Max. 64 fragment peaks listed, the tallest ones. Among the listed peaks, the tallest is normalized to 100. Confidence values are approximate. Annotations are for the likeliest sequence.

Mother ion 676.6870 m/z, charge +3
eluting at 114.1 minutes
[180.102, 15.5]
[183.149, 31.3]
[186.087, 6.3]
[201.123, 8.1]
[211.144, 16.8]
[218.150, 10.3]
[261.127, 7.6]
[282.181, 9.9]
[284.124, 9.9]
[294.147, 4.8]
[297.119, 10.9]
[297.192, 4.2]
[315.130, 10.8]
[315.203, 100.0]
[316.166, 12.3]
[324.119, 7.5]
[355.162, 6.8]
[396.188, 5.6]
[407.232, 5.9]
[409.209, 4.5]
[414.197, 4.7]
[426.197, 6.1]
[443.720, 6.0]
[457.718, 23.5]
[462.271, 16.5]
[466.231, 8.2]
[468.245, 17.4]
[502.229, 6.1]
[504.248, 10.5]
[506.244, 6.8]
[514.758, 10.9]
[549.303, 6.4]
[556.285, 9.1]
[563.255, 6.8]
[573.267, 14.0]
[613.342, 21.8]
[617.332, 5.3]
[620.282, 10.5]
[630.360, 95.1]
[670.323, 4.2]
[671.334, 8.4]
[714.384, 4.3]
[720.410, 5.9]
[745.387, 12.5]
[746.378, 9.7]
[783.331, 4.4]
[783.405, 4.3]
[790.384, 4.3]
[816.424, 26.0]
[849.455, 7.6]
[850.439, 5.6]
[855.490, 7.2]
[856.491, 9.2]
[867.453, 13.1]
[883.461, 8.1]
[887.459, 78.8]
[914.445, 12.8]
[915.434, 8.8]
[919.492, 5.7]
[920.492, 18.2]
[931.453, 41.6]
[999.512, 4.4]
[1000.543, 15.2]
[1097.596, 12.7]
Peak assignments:
internal PL-CO: 183.149
internal AN: 186.087
y2-NH3: 201.123
internal PL: 211.144
y2: 218.150
b2: 261.127
internal PLA: 282.181
internal ADP: 284.124
internal EAN-H2O: 297.119
y3-H2O: 297.192
internal EAN: 315.130
y3: 315.203
internal PAF: 316.166
internal AADP: 355.162
b7 2+: 409.209
b8-NH3 2+: 457.718
y4: 462.271
b8 2+: 466.231
internal PLAAD: 468.245
b4: 504.248
b9-NH3 2+: 506.244
b9 2+: 514.758
y11 2+: 549.303
b5: 617.332
y6: 630.360
y7: 745.387
b6: 746.378
y8: 816.424
b8-CH4SO: 867.453
y9: 887.459
b8: 931.453
y10: 1000.543
y11: 1097.596
Best match: IM[Oxidation]KDIEANPLAADPAFPAK - very strong
Mods: oxidation on M2
Chemical formula: C91H146N22O28S
Bond coverage: 14 of 18
Observed mass: 2027.039 Da
Residues whose order the peaks leave open: I1-M2, K3-D4, P14-A15, A18-K19

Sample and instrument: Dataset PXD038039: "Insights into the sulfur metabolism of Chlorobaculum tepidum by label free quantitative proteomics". Sample organism: Chlorobaculum tepidum TLS. Conditions of this sample: material: whole cell lysate; time: 40 hours post incubation. Digest: trypsin. Fragmentation mode: HCD.